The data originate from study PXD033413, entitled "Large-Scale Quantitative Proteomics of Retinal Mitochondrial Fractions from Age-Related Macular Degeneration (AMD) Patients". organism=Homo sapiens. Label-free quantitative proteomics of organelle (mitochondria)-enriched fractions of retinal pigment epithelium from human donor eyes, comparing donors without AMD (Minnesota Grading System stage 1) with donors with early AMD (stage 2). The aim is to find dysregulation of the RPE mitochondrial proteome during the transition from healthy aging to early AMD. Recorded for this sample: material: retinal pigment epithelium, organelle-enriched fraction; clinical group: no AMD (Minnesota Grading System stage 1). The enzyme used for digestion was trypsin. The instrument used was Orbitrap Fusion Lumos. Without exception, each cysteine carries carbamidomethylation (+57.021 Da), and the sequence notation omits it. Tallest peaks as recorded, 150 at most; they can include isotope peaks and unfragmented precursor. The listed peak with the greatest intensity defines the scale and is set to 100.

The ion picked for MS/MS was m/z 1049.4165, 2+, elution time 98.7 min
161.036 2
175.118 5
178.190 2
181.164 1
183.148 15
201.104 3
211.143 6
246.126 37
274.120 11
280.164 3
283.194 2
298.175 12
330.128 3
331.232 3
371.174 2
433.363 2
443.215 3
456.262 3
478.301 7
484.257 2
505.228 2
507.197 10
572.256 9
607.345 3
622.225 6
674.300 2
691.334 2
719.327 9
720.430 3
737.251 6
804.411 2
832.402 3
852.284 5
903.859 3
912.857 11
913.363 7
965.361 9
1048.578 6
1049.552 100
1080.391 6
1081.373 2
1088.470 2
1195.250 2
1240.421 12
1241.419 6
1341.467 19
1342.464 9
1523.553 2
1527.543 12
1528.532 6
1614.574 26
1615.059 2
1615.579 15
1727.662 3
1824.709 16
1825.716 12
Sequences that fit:
* CIPISWTCDLDDDCGDR (confident, 99%)
Modified residues: only the fixed ones
Molecular formula: C84H128N24O33S3
Matched intensity: 61%
Protein: Prolow-density lipoprotein receptor-related protein 1 (LRP1, Q07954)
Protein's organism: Homo sapiens
Order not shown by the fragments: C1-I2, C14-D16
Marked peaks: y1 (175.12); internal IP-CO (183.15); internal IP (211.14); a2 (246.13); b2 (274.12); internal PIS-H2O (280.16); internal PIS (298.18); b3 (371.17); a4 (456.26); b4 (484.26); y4 (507.20); y5 (622.23); y6 (737.25); y7 (852.28); y15-H2O++ (903.86); y15++ (912.86); y15++ isotope (913.36); y8 (965.36); y9 (1080.39); y10 (1240.42); y10 isotope (1241.42); y11 (1341.47); y11 isotope (1342.46); y12 (1527.54); y13 (1614.57); y13 isotope (1615.58); y14 (1727.66); y15 (1824.71); y15 isotope (1825.72)